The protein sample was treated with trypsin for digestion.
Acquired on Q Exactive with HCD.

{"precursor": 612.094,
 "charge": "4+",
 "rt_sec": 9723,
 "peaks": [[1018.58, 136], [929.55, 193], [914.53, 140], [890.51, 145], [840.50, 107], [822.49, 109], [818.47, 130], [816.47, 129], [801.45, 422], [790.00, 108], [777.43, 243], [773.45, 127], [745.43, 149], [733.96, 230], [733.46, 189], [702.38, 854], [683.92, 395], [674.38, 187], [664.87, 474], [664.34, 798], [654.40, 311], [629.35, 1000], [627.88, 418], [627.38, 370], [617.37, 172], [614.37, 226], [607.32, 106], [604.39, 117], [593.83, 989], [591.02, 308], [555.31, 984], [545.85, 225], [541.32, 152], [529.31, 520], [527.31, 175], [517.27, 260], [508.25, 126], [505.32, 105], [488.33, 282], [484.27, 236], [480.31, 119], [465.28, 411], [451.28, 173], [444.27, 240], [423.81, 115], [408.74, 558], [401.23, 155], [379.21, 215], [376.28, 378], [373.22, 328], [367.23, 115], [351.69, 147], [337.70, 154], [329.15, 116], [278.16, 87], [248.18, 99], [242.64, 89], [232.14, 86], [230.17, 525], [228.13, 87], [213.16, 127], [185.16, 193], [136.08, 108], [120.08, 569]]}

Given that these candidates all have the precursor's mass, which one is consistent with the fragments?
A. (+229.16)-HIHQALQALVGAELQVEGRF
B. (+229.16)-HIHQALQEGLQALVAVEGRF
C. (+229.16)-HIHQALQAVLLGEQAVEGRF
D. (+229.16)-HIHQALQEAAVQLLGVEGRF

Option D, (+229.16)-HIHQALQEAAVQLLGVEGRF.

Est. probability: 0.99
Annotation:
379.21,y3
508.25,y4
607.32,y5
664.34,y6
777.43,y7
890.51,y8
367.23,b1
480.31,b2
617.37,b3
745.43,b4
373.22,b4^2+
816.47,b5
408.74,b5^2+
929.55,b6
465.28,b6^2+
529.31,b7^2+
593.83,b8^2+
629.35,b9^2+
664.87,b10^2+
228.13,int. VQ
329.15,int. QEA
120.08,imm F
230.17,tag ion